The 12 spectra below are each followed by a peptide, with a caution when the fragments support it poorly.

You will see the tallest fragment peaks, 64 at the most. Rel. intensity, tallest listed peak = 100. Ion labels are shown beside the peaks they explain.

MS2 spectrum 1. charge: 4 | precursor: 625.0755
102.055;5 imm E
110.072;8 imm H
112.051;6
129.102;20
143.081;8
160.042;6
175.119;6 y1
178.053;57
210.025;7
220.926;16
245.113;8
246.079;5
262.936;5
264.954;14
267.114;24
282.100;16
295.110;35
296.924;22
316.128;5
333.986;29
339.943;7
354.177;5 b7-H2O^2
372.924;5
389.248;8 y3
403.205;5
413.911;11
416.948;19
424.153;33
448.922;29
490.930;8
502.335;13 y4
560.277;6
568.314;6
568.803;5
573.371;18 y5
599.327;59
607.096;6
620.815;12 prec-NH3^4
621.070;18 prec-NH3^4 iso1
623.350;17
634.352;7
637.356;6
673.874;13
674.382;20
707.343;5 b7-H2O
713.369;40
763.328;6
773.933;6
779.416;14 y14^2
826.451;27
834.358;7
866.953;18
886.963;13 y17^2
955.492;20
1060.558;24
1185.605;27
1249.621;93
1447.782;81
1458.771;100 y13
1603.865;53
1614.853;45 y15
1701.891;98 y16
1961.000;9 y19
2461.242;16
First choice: QSHAISTASGVGEHFADKTALITR
Match probability: 0.90
Monoisotopic mass: 2496.2721 Da
Protein: UDP-N-acetylmuramoyl-tripeptide--D-alanyl-D-alanine ligase (murF, P11880)
Neutral mass: 2496.273 Da
Residues the ladder does not order: Q1-I5, S6-T7, G12-T19, I22-T23

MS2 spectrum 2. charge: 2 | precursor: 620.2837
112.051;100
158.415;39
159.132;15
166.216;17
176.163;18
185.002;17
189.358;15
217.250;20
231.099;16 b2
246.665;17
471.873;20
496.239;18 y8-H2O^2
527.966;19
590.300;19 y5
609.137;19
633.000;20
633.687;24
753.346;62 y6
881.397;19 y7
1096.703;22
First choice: TEQQYENATR
Match probability: 0.90
Monoisotopic mass: 1238.5527 Da
Protein: D-amino acid dehydrogenase (dadA, P0A6J7)
Neutral mass: 1238.553 Da
Residues the ladder does not order: T1-E2, E6-R10

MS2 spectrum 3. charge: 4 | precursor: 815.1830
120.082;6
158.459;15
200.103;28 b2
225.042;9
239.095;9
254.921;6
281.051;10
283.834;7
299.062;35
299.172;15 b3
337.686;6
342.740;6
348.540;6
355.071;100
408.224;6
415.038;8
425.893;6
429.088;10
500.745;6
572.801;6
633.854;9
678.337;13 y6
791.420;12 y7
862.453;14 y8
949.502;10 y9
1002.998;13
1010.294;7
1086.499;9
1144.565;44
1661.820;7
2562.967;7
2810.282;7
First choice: AQVINTNSLSLITQNNINKNQSALSSSIER
Match probability: 0.60
Neutral mass: 3256.703 Da

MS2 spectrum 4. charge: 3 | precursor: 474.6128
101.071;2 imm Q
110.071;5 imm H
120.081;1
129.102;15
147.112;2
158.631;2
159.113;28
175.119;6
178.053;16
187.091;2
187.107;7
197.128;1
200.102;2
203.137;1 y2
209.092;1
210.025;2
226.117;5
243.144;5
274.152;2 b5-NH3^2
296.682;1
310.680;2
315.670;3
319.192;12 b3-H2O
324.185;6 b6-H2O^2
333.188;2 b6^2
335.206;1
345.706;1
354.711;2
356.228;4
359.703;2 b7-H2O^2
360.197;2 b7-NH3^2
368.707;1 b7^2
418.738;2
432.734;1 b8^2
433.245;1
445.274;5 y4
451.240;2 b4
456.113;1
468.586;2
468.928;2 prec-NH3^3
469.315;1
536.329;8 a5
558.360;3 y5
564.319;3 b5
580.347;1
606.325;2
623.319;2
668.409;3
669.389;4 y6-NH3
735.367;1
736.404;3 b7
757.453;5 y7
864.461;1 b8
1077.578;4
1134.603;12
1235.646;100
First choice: HKANLTAQINKLA
Match probability: 0.99
Monoisotopic mass: 1420.8150 Da
Protein: Small ribosomal subunit protein bS20 (rpsT, P0A7U9)
Neutral mass: 1420.817 Da
Residues the ladder does not order: H1-N4, N10-K11, L12-A13

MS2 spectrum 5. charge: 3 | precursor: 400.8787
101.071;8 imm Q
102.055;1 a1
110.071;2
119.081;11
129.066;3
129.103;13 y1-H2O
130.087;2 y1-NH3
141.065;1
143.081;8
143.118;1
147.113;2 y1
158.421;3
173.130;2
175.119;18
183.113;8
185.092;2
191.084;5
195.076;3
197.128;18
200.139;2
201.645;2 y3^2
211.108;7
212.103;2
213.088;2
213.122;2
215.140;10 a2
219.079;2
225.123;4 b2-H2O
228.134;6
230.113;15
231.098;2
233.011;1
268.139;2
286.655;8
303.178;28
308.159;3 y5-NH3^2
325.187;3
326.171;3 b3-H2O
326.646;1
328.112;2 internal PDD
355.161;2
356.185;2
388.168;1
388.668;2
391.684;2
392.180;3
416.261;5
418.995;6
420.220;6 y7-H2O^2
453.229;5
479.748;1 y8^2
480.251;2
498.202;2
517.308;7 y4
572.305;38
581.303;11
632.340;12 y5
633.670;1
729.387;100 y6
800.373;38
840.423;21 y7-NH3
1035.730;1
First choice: ELTQPDDVRK
Match probability: 0.99
Monoisotopic mass: 1199.6146 Da
Protein: ATP-dependent 6-phosphofructokinase isozyme 2 (pfkB, P06999)
Neutral mass: 1199.614 Da
Residues the ladder does not order: E1-L2, T3-Q4, V8-R9

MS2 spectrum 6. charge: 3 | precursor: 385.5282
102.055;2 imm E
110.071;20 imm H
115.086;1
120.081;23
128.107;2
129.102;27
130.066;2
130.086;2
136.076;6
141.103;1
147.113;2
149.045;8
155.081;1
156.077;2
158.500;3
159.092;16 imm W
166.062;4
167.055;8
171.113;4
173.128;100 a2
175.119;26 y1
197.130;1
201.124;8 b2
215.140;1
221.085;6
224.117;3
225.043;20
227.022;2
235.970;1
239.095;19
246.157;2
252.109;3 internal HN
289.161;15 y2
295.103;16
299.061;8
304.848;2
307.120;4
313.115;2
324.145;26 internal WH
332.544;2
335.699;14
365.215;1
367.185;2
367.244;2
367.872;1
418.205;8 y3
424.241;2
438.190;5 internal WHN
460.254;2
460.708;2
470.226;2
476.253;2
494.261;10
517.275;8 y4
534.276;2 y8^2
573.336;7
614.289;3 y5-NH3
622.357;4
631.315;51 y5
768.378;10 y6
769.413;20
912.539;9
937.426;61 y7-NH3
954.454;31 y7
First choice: SLWHNVENR
Match probability: 0.99
Monoisotopic mass: 1153.5629 Da
Protein: Glucans biosynthesis protein D (mdoD, Q8X9V1)
Neutral mass: 1153.563 Da
Residues the ladder does not order: none

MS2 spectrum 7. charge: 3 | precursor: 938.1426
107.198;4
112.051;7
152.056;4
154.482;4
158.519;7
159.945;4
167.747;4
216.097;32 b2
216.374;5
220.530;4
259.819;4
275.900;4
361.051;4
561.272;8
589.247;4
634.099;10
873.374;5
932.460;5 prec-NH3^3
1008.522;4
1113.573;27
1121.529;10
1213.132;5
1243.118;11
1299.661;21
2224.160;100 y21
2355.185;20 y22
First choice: SQIEMPIDDNVVLNKGDVLQVSGDAR
Match probability: 0.60
Neutral mass: 2811.406 Da

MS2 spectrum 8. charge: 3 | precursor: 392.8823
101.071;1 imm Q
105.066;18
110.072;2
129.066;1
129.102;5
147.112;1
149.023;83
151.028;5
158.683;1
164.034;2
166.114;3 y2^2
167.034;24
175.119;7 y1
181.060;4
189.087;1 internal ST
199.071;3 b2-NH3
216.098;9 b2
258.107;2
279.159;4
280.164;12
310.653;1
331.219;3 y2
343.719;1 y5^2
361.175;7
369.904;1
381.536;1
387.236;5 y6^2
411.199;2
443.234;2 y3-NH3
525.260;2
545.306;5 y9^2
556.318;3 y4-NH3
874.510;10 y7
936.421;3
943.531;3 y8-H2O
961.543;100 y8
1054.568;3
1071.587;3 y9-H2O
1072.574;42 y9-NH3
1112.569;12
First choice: SQSTSLIERR
Match probability: 0.99
Monoisotopic mass: 1175.6258 Da
Protein: Soluble lytic murein transglycosylase (slt, P0AGC4)
Neutral mass: 1175.625 Da
Residues the ladder does not order: L6-E8

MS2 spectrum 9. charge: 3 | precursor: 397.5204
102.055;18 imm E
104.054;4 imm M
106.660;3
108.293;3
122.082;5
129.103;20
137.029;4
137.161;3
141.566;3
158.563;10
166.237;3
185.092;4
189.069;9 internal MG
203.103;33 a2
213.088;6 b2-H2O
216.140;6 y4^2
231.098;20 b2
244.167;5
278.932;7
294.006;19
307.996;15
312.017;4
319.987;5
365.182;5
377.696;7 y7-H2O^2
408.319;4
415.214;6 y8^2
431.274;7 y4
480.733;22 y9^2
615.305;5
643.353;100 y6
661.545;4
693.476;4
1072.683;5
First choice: TEMGEPDAKGR
Match probability: 0.90
Monoisotopic mass: 1189.5397 Da
Protein: Glutamate synthase [NADPH] small chain (gltD, P09832)
Neutral mass: 1189.539 Da
Residues the ladder does not order: T1-E2, G4-E5, P6-D7, A8-R11

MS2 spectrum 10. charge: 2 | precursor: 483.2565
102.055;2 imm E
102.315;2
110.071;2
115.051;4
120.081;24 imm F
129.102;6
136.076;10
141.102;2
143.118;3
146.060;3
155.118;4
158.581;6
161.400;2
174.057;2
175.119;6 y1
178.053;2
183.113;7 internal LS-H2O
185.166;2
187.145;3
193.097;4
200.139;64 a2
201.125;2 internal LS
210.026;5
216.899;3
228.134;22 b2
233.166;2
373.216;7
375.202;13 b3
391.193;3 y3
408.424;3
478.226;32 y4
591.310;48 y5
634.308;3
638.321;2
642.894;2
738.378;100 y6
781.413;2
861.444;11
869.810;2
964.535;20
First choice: NLFLSSER
Match probability: 0.98
Monoisotopic mass: 964.4978 Da
Protein: Penicillin-binding protein 1B (mrcB, P02919)
Neutral mass: 964.498 Da
Residues the ladder does not order: N1-L2, S6-E7

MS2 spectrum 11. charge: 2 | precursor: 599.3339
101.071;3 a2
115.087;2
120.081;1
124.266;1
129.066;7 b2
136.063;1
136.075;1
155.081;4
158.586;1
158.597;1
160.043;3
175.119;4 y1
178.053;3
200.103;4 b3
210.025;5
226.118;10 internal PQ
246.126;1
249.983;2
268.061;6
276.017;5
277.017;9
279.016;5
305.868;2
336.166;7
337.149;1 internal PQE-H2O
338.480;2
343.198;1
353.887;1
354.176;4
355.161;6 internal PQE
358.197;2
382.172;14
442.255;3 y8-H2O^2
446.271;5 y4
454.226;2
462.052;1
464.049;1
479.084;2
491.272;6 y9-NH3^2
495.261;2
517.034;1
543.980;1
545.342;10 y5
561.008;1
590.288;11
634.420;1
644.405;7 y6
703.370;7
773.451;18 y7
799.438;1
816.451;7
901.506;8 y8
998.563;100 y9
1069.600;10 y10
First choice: GAAPQEVVSAIR
Match probability: 0.99
Monoisotopic mass: 1196.6513 Da
Protein: Response regulator UvrY (uvrY, P66798)
Neutral mass: 1196.653 Da
Residues the ladder does not order: G1-A2, S9-I11

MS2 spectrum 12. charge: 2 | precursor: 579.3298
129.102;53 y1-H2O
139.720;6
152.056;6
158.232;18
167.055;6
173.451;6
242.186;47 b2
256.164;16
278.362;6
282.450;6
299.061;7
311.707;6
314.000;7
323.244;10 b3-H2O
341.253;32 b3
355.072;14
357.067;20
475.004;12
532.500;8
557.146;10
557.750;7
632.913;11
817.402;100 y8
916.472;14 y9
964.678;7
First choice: LKVPGETQTGK
Match probability: 0.60
Neutral mass: 1156.645 Da

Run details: This sample is of Escherichia coli origin. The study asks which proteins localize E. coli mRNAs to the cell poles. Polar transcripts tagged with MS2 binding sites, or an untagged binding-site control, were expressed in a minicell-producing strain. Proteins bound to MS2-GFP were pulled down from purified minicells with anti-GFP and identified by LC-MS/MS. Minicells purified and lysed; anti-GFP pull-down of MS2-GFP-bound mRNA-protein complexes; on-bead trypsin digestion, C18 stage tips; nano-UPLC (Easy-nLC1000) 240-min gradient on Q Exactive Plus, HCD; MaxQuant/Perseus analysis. The proteins were cleaved with trypsin. MS used: Q Exactive Plus. Fragments with a clear isotope pattern were recalculated as singly charged ions.